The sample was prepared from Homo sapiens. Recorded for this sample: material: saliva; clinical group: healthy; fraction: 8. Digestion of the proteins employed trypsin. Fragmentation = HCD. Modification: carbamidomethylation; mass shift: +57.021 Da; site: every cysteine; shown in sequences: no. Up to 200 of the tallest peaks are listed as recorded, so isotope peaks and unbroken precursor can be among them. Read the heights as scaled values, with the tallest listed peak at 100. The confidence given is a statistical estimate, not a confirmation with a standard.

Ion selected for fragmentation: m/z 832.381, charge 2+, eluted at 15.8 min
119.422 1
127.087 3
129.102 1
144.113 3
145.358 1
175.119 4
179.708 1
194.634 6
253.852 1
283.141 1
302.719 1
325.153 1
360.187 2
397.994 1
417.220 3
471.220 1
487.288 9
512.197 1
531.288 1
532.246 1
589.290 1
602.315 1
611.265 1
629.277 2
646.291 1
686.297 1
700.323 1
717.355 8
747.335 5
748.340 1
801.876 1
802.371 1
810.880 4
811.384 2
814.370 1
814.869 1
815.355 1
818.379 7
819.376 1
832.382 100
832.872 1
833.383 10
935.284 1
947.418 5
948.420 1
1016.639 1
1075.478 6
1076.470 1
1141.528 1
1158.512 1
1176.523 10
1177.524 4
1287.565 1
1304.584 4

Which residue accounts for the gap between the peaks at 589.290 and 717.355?
Gap of 128.065 observed, consistent with residue mass 128.059 for glutamine (Q).

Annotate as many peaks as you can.
175.119 -> y1 | 417.220 -> y3 | 532.246 -> y4 | 646.291 -> y5 | 747.335 -> y6 | 818.379 -> y7 | 947.418 -> y8 | 1075.478 -> y9 | 1176.523 -> y10 | 1304.584 -> y11 | 360.187 -> b3 | 589.290 -> b5 | 717.355 -> b6 | 1158.512 -> y10-H2O | 1287.565 -> y11-NH3 | 471.220 -> b4-NH3 | 700.323 -> b6-NH3 | 832.382 -> precursor²⁺ | 748.340 -> y6 M+1 | 819.376 -> y7 M+1 | 948.420 -> y8 M+1 | 1177.524 -> y10 M+1

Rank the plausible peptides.
(+43.01)-TSKQTQEATNDQNR (0.99)

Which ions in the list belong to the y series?
y1, y3, y4, y5, y6, y7, y8, y9, y10 and y11.

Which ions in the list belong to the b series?
b3, b5 and b6.

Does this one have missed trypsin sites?
1 missed, following K3.

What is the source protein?
Cornulin (CRNN, Q9UBG3), residues 253 to 266.